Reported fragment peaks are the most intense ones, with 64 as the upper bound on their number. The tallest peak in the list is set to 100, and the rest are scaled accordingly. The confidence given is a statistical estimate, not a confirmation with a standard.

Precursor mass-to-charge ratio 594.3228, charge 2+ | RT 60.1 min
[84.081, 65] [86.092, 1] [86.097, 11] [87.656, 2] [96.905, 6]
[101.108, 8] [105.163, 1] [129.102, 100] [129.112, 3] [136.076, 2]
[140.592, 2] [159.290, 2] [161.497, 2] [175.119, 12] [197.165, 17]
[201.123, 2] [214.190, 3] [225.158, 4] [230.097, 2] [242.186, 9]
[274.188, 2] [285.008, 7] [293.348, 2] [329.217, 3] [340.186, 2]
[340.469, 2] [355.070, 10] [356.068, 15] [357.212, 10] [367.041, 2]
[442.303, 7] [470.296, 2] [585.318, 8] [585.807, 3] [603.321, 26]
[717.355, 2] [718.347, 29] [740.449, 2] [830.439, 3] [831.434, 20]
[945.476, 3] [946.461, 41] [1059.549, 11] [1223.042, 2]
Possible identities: {"KIDIN(+0.98)NTNVR": "80%", "KIDLN(+0.98)NTNVR": "15%"}
Mass alone cannot separate the I and L versions.
Matched peaks for the first candidate: y(1) = 175.119; y(2) = 274.188; y(5) = 603.321; y(6) = 718.347; y(7) = 831.434; y(8) = 946.461; y(9) = 1059.549; b(2) = 242.186; b(3) = 357.212; b(4) = 470.296; b(5) = 585.318; b(2)-NH3 = 225.158; b(3)-NH3 = 340.186; a(1) = 101.108; a(2) = 214.190; a(3) = 329.217; a(4) = 442.303; prec-NH3++ = 585.807; Imm-K-NH3 = 84.081; Imm-L/I = 86.097; Imm-R = 129.112

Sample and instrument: Digestion was done with trypsin. The measurements used Q Exactive as the mass spectrometer and HCD for fragmentation.